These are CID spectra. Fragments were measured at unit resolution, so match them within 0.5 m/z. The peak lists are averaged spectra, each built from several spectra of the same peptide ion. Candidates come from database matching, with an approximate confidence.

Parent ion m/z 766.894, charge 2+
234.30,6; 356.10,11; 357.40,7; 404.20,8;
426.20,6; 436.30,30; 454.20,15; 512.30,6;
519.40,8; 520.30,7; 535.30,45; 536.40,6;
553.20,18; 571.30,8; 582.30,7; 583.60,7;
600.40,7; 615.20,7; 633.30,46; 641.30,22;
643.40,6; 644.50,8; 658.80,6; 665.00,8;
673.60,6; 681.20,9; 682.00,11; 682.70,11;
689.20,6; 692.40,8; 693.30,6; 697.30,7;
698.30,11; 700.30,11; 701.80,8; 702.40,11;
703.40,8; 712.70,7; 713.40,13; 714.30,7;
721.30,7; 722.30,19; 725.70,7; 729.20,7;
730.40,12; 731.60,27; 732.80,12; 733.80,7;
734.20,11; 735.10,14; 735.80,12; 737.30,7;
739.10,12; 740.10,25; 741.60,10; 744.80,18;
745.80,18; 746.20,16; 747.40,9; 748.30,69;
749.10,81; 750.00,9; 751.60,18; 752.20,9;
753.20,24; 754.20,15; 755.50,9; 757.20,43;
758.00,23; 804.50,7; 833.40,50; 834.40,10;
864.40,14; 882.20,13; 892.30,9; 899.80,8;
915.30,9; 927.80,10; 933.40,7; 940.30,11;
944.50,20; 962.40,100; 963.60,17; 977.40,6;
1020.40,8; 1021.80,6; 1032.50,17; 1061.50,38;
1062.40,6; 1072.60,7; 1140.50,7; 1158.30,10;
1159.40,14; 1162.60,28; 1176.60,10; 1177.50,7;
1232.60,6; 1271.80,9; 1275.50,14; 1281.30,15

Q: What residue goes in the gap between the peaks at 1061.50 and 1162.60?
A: Measured gap 101.10 versus residue mass 101.05: a match to threonine (T).

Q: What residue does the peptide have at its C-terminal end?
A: Lysine (K).

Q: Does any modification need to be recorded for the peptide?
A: No modifications to list.

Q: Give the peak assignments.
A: y4+ = 404.20; b4-H2O+ = 454.20; b5-H2O+ = 553.20; b5+ = 571.30; y6-H2O+ = 615.20; y6+ = 633.30; b6+ = 700.30; y13++ = 702.40; y8+ = 833.40; y8+ isotope = 834.40; y9+ = 962.40; y9+ isotope = 963.60; y10+ = 1061.50; y10+ isotope = 1062.40; y11+ = 1162.60; y12+ = 1275.50

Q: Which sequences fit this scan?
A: EQLTVESINDGISK
Est. probability: 0.99

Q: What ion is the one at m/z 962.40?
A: m/z 962.40 is y9+: the last 9 residues (ESINDGISK), charge 1+.

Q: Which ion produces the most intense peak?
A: The m/z 962.40 peak is y9+, meaning the last 9 residues (ESINDGISK), charge 1+.

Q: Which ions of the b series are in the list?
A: b5 and b6.